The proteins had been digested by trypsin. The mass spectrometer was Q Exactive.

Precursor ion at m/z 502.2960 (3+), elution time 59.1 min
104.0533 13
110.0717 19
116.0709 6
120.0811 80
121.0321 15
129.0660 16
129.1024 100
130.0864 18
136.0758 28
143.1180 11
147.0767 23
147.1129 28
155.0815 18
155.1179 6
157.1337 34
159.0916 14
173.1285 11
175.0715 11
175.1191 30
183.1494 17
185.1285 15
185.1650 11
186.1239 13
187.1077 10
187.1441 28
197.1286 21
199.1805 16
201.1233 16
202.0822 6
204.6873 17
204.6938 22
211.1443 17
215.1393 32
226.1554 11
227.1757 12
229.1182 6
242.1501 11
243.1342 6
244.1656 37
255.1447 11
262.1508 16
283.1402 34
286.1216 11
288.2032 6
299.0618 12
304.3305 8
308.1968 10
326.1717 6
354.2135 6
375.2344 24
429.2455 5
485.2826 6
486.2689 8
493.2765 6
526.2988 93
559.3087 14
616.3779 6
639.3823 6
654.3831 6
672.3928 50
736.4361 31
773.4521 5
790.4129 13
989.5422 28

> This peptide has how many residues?
14 amino acid residues.

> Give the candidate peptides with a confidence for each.
SKLTEIPPLPGQPK
Confidence: 98%

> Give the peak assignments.
147.1129 [y_1]; 244.1656 [y_2]; 429.2455 [y_4]; 526.2988 [y_5]; 639.3823 [y_6]; 736.4361 [y_7]; 559.3087 [b_5]; 672.3928 [b_6]; 129.1024 [y_1-H2O]; 130.0864 [y_1-NH3]; 226.1554 [y_2-H2O]; 354.2135 [y_3-H2O]; 654.3831 [b_6-H2O]; 283.1402 [internal PGQ]; 308.1968 [internal IPP]; 493.2765 [internal PLPGQ]

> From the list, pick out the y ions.
y1, y2, y4, y5, y6 and y7.